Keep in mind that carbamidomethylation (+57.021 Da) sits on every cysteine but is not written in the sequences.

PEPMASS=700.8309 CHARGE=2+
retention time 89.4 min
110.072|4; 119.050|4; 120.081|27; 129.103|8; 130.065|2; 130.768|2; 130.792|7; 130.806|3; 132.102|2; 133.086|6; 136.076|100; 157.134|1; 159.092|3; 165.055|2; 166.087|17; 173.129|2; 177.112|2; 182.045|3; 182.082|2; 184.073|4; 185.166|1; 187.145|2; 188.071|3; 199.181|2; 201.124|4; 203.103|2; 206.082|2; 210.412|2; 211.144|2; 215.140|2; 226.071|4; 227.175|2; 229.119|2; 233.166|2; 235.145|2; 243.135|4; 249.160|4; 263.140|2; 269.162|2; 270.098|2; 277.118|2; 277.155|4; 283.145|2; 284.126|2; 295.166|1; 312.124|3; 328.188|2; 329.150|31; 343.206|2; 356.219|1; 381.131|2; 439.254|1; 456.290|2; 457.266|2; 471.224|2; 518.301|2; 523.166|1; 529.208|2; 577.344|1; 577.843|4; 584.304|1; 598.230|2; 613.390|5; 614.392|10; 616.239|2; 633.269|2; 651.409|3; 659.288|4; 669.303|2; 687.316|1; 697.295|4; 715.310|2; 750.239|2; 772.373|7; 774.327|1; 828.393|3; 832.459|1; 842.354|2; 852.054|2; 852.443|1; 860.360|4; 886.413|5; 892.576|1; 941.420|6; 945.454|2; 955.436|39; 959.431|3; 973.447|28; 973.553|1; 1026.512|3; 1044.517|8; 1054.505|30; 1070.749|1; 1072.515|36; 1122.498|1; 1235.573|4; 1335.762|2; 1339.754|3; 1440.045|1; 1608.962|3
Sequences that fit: {"IPFPEGMGGSVYF": "99%"}
Modifications: none; Calculated mass: 1399.6482 Da; Precursor error: -0.7 ppm; Share of listed intensity explained: 63%; Bond coverage: 7 of 12; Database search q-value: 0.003; Source protein: Protein Hikeshi (HIKESHI, Q53FT3); Taxon: Homo sapiens; Neutral mass: 1399.647 Da
Identified fragments: {"y1": 166.087, "y2": 329.150, "b2": 211.144, "b5": 584.304, "b7": 772.373, "b9": 886.413, "b10": 973.447, "b11": 1072.515, "b12": 1235.573, "b10-H2O": 955.436, "b11-H2O": 1054.505, "a10": 945.454, "a11": 1044.517, "int VY-CO": 235.145, "int VY": 263.140, "int PEG": 284.126, "int PFPE": 471.224, "int PEGMGG": 529.208, "int PFPEGM": 659.288, "imm(F)": 120.081, "imm(Y)": 136.076}

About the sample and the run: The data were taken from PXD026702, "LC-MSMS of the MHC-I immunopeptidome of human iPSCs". The sample was sourced from Homo sapiens. Experimental condition: strain: Fibro-iPSC; material: cells; treatment: interferon gamma; dose: 40 ng/mL; time: 72 hours; extract: MHC class I immunoprecipitation (W6/32). No protease step here; the peptides were measured undigested. The peptides were measured on Q Exactive HF.